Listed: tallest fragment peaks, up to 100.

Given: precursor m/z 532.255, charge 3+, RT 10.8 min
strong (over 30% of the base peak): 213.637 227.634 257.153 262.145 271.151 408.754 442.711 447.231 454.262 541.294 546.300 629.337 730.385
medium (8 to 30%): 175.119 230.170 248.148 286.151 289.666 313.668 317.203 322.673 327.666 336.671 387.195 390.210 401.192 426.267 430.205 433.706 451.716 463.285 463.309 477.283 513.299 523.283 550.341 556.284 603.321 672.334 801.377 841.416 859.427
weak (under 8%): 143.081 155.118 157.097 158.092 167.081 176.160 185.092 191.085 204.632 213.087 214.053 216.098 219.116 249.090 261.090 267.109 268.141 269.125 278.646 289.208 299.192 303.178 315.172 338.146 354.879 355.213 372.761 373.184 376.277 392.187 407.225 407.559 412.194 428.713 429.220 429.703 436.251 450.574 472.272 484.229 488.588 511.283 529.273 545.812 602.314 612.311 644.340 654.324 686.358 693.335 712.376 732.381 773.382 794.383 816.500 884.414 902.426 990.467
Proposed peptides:
1. [TMT6plex]-SHSMETM[Oxidation]VGSQR | near certain
Chemical formula: C60[13C]4H108N19[15N]O23S2 | Monoisotopic mass: 1593.7442 Da | Cleavages seen: 11 of 11 | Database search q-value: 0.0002 | Measured neutral mass: 1593.743 Da
Identified fragments: 157.097 [internal VG]; 158.092 [y1-NH3]; 175.119 [y1]; 216.098 [internal SQ]; 227.634 [b2²⁺]; 230.170 [intact tag]; 249.090 [internal TM[Oxidation]]; 261.090 [internal ME]; 262.145 [b3-H2O²⁺]; 271.151 [b3²⁺]; 286.151 [y2-NH3]; 289.208 [a1]; 303.178 [y2]; 317.203 [b1]; 327.666 [b4-H2O²⁺]; 336.671 [b4²⁺]; 373.184 [y3-NH3]; 390.210 [y3]; 392.187 [b5-H2O²⁺]; 401.192 [b5²⁺]; 426.267 [a2]; 429.220 [y4-H2O]; 430.205 [y4-NH3]; 436.251 [b2-H2O]; 442.711 [b6-H2O²⁺]; 447.231 [y4]; 451.716 [b6²⁺]; 454.262 [b2]; 513.299 [a3]; 523.283 [b3-H2O]; 529.273 [y5-NH3]; 541.294 [b3]; 546.300 [y5]; 629.337 [y6-CH4SO]; 644.340 [a4]; 654.324 [b4-H2O]; 672.334 [b4]; 693.335 [y6]; 730.385 [y7-CH4SO]; 773.382 [a5]; 794.383 [y7]; 801.377 [b5]; 859.427 [y8-CH4SO]; 884.414 [b6-H2O]; 902.426 [b6]; 990.467 [y9-CH4SO]

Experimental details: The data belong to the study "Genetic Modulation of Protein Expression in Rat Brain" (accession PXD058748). The sample under study is from Rattus norvegicus. Sample conditions: material: whole brain. Peptides were generated by digestion with trypsin. Instrument used: Orbitrap Fusion. Fragmentation used: HCD.